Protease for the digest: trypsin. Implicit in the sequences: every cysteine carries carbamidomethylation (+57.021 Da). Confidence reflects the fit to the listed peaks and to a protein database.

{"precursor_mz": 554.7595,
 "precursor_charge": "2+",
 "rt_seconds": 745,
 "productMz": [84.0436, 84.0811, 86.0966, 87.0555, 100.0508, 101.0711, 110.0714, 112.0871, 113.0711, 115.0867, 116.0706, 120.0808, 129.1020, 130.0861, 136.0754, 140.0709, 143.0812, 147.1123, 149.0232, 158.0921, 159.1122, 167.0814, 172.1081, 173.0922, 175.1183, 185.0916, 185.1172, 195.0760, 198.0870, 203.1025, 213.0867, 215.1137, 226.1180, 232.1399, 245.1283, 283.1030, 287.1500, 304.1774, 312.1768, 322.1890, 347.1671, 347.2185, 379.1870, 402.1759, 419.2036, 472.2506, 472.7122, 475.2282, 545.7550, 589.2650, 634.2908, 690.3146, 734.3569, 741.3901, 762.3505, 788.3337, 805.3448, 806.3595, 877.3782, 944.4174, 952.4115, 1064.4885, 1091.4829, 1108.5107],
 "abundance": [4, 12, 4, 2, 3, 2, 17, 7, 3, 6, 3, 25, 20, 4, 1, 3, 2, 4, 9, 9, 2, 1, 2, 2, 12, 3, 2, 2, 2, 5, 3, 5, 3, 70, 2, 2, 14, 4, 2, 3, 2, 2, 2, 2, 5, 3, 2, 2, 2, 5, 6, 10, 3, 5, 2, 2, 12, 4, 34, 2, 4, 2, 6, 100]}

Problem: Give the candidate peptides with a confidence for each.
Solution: FRDTNQDGR
Reliability: near certain

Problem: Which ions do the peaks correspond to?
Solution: [(84.0436, "imm(Q-NH3)"), (87.0555, "imm(N)"), (101.0711, "imm(Q)"), (112.0871, "imm(R-NH3)"), (120.0808, "imm(F)"), (158.0921, "y1-NH3"), (175.1183, "y1"), (215.1137, "y2-NH3"), (232.1399, "y2"), (287.1500, "b2-NH3"), (304.1774, "b2"), (347.1671, "y3"), (402.1759, "b3-NH3"), (419.2036, "b3"), (472.7122, "y8-NH3^2"), (475.2282, "y4"), (545.7550, "precursor-H2O^2"), (589.2650, "y5"), (634.2908, "b5"), (690.3146, "y6"), (734.3569, "a6"), (762.3505, "b6"), (805.3448, "y7"), (877.3782, "b7"), (944.4174, "y8-NH3"), (1108.5107, "precursor")]

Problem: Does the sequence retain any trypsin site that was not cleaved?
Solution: The chain stayed uncut after R2, which makes 1.

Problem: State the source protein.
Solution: Reticulocalbin-3 (A0A3Q0KPD3), residues 247 to 255.

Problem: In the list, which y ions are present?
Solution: y1, y2, y3, y4, y5, y6 and y7.